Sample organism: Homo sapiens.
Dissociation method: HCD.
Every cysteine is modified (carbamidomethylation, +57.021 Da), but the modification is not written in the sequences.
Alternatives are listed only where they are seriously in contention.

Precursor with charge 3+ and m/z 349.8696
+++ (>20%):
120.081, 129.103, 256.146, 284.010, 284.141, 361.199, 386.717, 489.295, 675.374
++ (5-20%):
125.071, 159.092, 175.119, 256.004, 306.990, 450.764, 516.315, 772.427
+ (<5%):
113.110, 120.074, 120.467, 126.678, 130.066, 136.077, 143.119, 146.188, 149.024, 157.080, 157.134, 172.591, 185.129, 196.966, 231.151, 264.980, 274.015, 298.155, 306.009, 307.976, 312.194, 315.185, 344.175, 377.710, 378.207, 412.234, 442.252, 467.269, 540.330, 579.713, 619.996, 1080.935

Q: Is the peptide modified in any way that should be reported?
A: No modifications to list.

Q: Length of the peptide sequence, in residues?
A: It has 7 residues.

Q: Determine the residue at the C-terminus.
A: R (arginine).

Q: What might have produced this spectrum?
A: FKPWKWR
Reliability: high
Alternatives: none found

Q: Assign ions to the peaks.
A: 120.081 immonium F | 159.092 immonium W | 172.591 y(2)-17^2+ | 175.119 y(1) | 256.146 internal-PW-28 | 284.141 internal-PW | 344.175 y(2)-17 | 361.199 y(2) | 378.207 y(5)-17^2+ | 386.717 y(5)^2+ | 412.234 internal-KPW | 442.252 y(6)-17^2+ | 450.764 y(6)^2+ | 489.295 y(3) | 540.330 internal-KPWK | 675.374 y(4) | 772.427 y(5)

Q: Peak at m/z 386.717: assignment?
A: The peak at m/z 386.717 is y(5)^2+: the last 5 residues (PWKWR), charge 2+.